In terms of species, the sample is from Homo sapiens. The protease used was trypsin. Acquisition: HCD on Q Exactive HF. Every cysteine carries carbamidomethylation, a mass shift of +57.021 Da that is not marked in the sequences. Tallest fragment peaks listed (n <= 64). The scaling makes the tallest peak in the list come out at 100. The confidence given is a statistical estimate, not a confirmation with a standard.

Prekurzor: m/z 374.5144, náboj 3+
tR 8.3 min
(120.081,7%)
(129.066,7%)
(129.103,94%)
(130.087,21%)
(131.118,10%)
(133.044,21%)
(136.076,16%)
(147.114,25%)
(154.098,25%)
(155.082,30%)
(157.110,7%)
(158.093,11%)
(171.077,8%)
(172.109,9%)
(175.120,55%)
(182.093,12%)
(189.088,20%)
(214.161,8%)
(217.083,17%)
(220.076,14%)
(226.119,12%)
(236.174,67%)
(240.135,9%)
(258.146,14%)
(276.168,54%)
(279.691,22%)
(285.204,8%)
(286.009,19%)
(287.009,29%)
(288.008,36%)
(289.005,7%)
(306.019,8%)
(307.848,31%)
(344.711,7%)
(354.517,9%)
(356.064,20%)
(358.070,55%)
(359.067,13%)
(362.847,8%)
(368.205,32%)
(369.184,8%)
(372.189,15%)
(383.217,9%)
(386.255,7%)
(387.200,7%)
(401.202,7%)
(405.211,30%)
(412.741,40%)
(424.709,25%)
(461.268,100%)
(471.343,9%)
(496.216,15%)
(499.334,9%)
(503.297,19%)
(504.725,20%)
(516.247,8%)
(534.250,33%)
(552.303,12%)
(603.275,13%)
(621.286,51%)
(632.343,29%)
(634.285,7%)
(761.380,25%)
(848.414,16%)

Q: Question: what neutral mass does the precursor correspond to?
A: A neutral mass of 1120.521 Da follows from (m/z − 1.00728) × 3.

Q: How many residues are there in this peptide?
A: Its length is 9 residues.

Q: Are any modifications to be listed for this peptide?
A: No, none.

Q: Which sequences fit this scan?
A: ICSEEERAK
Est. probability: 99%

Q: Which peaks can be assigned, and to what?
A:
- y1-H2O, 129.103
- y1-NH3, 130.087
- immonium C(cam), 133.044
- y1, 147.114
- y6-H2O++, 372.189
- y7++, 424.709
- y8-NH3++, 496.216
- y4, 503.297
- y8++, 504.725
- y5, 632.343
- y6, 761.380
- y7, 848.414

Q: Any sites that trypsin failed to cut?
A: The peptide has 1, after R7.

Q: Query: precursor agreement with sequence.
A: Error in ppm: +2.8 (calculated m/z 374.5134).

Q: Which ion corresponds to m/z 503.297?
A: The signal at m/z 503.297 is annotated y4: the last 4 residues (ERAK), charge 1+.